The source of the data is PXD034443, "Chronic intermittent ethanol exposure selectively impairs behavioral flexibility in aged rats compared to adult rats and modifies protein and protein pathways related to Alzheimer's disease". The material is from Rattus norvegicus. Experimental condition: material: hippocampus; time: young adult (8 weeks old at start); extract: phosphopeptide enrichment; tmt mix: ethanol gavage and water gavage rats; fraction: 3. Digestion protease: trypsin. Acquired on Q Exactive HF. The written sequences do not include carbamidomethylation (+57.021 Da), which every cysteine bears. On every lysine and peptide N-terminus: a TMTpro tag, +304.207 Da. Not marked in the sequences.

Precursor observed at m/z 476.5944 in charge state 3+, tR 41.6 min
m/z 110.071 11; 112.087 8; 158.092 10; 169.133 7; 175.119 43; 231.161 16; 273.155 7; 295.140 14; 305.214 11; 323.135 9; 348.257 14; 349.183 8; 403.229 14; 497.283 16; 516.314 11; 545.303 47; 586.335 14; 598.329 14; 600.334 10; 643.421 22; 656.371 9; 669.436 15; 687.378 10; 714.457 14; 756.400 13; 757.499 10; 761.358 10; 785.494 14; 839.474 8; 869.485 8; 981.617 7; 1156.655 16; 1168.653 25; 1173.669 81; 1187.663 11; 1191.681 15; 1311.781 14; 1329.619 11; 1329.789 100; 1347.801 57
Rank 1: RIS(ph)AAPVSSR
Chance of being right: 99%
PTMs: phosphorylation on S3; Backbone bonds with an ion: 5 of 9; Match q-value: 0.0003; Species: Rattus norvegicus; Observed mass: 1426.761 Da
Peak annotations:
m/z 110.071 11 (?); 112.087 8 (Imm-R-NH3); 158.092 10 (y1-NH3); 169.133 7 (?); 175.119 43 (y1); 231.161 16 (b1++); 273.155 7 (y5++); 295.140 14 (?); 305.214 11 (whole tag); 323.135 9 (?); 348.257 14 (?); 349.183 8 (y3); 403.229 14 (?); 497.283 16 (?); 516.314 11 (?); 545.303 47 (y5); 586.335 14 (?); 598.329 14 (y6-H2O); 600.334 10 (?); 643.421 22 (b3-H3PO4); 656.371 9 (?); 669.436 15 (?); 687.378 10 (y7); 714.457 14 (b4-H3PO4); 756.400 13 (y8-H3PO4); 757.499 10 (?); 761.358 10 (?); 785.494 14 (b5-H3PO4); 839.474 8 (?); 869.485 8 (y9-H3PO4); 981.617 7 (b7-H3PO4); 1156.655 16 (?); 1168.653 25 (?); 1173.669 81 (?); 1187.663 11 (?); 1191.681 15 (?); 1311.781 14 (?); 1329.619 11 (?); 1329.789 100 (?); 1347.801 57 (?)